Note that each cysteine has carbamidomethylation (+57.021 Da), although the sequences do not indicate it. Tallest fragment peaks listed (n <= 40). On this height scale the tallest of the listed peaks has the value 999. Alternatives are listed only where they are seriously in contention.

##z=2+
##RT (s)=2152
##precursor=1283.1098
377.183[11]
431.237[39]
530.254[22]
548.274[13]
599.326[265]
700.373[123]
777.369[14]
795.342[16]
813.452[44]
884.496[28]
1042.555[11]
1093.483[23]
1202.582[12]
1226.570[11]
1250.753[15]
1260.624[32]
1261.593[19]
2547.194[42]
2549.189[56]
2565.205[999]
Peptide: DLATFQTNSDGGVGCGTALTPAGQAR (confidence 0.90)
Modified residues: only the fixed ones
Formula: C105H169N33O40S
Precursor mass error: +4.9 ppm
Bonds covered: 10 of 25
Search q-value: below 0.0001
From protein: TonB-dependent receptor (CCNA_03444, A0A0H3CDA5)
Location: 482-507
Organism: Caulobacter vibrioides
Order not fixed by the main ion series: D1-F5, Q6-T7, N8-D10, G11-G14, G16-T17, P21-A22, G23-R26
Annotated peaks: {"int(TFQ)": 377.183, "y4": 431.237, "b5-18": 530.254, "b5": 548.274, "y6": 599.326, "y7": 700.373, "b7": 777.369, "y8": 813.452, "y9": 884.496, "y11": 1042.555, "b10": 1093.483, "y12": 1202.582, "precursor": 2565.205}

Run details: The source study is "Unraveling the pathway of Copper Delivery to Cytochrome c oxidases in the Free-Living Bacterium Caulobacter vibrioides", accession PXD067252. Sample species: Caulobacter vibrioides NA1000. The proteins were cleaved with trypsin. The peptides were measured on timsTOF Pro.